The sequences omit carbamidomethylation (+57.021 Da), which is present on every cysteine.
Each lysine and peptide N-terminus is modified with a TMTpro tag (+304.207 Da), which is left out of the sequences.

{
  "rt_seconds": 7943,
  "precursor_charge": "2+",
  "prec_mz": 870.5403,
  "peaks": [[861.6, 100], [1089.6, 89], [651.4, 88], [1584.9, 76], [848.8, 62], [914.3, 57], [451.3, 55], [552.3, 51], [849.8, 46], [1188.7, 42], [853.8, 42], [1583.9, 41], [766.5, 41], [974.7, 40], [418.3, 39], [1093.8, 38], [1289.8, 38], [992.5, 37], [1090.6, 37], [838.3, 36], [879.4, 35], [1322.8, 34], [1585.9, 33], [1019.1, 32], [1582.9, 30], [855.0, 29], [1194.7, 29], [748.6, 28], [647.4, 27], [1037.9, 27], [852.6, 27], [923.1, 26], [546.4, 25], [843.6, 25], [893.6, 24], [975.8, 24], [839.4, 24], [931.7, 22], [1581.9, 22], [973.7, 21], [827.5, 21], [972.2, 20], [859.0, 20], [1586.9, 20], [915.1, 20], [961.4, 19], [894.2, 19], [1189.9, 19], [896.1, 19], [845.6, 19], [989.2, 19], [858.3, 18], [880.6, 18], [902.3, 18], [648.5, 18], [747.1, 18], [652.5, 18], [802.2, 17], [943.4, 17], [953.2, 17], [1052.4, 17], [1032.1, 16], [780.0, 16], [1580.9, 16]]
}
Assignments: y_1 at 451.3 | y_2 at 552.3 | y_3 at 651.4 | y_4 at 766.5 | y_5 at 879.4 | y_6 at 992.5 | y_7 at 1093.8 | y_8 at 1194.7 | y_9 at 1322.8 | b_1 at 418.3 | b_2 at 546.4 | b_3 at 647.4 | b_4 at 748.6 | b_6 at 974.7 | b_7 at 1089.6 | b_8 at 1188.7 | b_9 at 1289.8 | y_3 M+1 at 652.5 | y_5 M+1 at 880.6 | b_6 M+1 at 975.8 | b_7 M+1 at 1090.6
Candidates, best first:
- LQTTLLDVTK	99%
Molecular formula: C66[13C]14H140N14[15N]4O23
Monoisotopic mass: 1739.0690 Da
Backbone bonds with an ion: 9 of 9
Observed mass: 1739.066 Da
Order not fixed by the main ion series: none

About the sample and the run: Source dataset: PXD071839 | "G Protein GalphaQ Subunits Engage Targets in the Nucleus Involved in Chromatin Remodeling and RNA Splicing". The sample is from Homo sapiens. Conditions of this sample: strain: HEK293A; material: cells; extract: streptavidin pulldown of biotinylated proteins; multiplexed conditions: Galphaq(Q209L)-TurboID, Galphaq(wild type)-TurboID, TurboID-CaaX control. The digest was prepared with trypsin. The spectra come from Orbitrap Fusion, and fragmentation was by CID. Low-resolution MS/MS; allow 0.5 m/z on fragment masses.